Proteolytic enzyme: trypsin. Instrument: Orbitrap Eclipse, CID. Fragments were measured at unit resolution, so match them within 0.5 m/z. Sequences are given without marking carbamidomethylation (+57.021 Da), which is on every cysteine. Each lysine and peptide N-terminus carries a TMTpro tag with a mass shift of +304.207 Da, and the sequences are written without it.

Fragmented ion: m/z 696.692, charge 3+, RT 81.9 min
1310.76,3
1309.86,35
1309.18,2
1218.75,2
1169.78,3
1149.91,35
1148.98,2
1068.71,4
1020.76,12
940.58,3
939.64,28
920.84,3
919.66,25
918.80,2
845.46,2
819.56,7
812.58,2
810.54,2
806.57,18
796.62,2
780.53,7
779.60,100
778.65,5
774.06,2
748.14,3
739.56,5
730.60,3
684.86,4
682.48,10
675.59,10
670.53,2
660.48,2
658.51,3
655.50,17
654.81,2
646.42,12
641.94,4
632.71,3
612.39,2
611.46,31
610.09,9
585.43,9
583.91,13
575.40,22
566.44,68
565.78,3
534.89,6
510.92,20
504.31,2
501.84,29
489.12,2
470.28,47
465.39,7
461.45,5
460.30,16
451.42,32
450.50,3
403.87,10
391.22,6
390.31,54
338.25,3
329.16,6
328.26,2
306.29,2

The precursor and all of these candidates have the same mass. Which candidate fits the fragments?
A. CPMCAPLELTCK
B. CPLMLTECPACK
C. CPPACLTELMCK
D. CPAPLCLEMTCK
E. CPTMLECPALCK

Pick B, CPLMLTECPACK. b and y ions matched in the spectrum: 5 for A, 21 for B, 6 for C, 6 for D and 5 for E.

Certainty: 99%
Fragment ions:
779.60 → y(4)
566.44 → b(7)-H2O²⁺
390.31 → y(4)²⁺
470.28 → y(5)²⁺
1309.86 → b(8)
1149.91 → b(7)
451.42 → y(1)
611.46 → y(2)
501.84 → b(6)-H2O²⁺
939.64 → y(5)
919.66 → b(5)
575.40 → b(7)²⁺
510.92 → b(6)²⁺
806.57 → b(4)
655.50 → b(8)²⁺
646.42 → b(8)-H2O²⁺
1020.76 → b(6)
682.48 → y(3)
403.87 → b(4)²⁺
675.59 → b(3)
585.43 → y(7)²⁺
780.53 → y(4) 13C
465.39 → b(1)
819.56 → b(11)²⁺
534.89 → y(6)²⁺
739.56 → b(10)²⁺
641.94 → y(8)²⁺
1068.71 → y(6)
730.60 → b(10)-H2O²⁺
1310.76 → b(8) 13C
940.58 → y(5) 13C
1169.78 → y(7)
920.84 → b(5) 13C
612.39 → y(2) 13C
810.54 → b(11)-H2O²⁺
306.29 → y(2)²⁺